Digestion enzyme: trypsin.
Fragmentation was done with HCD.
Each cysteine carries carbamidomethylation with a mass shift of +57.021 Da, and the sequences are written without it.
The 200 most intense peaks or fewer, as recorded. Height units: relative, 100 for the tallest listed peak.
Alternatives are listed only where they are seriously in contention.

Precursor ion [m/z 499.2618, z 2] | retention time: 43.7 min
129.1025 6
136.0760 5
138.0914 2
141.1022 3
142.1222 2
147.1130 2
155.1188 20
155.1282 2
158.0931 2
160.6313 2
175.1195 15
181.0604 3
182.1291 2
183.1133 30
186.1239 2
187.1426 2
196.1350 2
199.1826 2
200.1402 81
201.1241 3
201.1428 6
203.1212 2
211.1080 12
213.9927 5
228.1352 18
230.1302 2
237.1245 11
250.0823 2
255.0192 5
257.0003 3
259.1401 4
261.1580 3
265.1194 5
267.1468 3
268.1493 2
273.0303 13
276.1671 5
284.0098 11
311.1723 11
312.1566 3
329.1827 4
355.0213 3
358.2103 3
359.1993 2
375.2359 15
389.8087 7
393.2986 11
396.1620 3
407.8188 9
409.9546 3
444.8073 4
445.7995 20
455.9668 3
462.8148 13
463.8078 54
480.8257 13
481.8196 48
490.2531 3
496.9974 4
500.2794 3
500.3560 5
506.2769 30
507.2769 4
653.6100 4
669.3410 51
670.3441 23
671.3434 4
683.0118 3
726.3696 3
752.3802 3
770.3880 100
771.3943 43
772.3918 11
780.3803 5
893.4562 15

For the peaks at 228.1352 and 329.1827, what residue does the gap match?
The two peaks differ by 101.0475; this matches threonine (T), residue mass 101.0477.

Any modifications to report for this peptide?
None to report.

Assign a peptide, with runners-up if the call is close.
NLTYMVTR
Probability: 0.99

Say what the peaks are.
Imm-Y (136.08) | y1-NH3 (158.09) | y1 (175.12) | int. VT-H2O (183.11) | a2 (200.14) | int. VT (201.12) | a2 isotope (201.14) | b2-NH3 (211.11) | b2 (228.14) | int. TY-CO (237.12) | y2-NH3 (259.14) | int. TY (265.12) | y2 (276.17) | b3-H2O (311.17) | b3-NH3 (312.16) | b3 (329.18) | y3-NH3 (358.21) | y3 (375.24) | int. TYM (396.16) | precursor-H2O++ (490.25) | y4 (506.28) | y4 isotope (507.28) | y5 (669.34) | y5 isotope (670.34) | y5 2nd isotope (671.34) | y6-H2O (752.38) | y6 (770.39) | y6 isotope (771.39) | y6 2nd isotope (772.39)

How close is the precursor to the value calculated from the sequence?
Referenced to the computed m/z of 499.2604, the error is +2.8 ppm.

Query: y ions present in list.
y1, y2, y3, y4, y5 and y6.